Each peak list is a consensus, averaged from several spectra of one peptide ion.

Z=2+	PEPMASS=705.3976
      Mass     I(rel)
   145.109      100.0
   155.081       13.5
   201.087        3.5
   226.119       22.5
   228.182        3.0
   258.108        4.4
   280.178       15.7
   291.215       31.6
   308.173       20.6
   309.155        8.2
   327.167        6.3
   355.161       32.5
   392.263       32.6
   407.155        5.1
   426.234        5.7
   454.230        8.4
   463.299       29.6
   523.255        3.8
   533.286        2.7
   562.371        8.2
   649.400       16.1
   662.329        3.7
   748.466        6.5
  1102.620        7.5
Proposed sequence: [iTRAQ4plex]-YPGAEVSVATK[iTRAQ4plex] - 99%
Organism: Arabidopsis thaliana; Stretches of unproven order: P2-A4
What each peak is: 145.109 = whole tag, 392.263 = y2, 355.161 = internal PGAE, 291.215 = y1, 463.299 = y3, 226.119 = internal PGA, 308.173 = b1, 649.400 = y5, 280.178 = a1, 155.081 = internal PG, 454.230 = internal PGAEV, 562.371 = y4, 1102.620 = y10, 748.466 = y6, 258.108 = internal GAE, 662.329 = b5, 201.087 = internal AE, 533.286 = b4

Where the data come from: Sample: Arabidopsis thaliana. Fragmentation | HCD.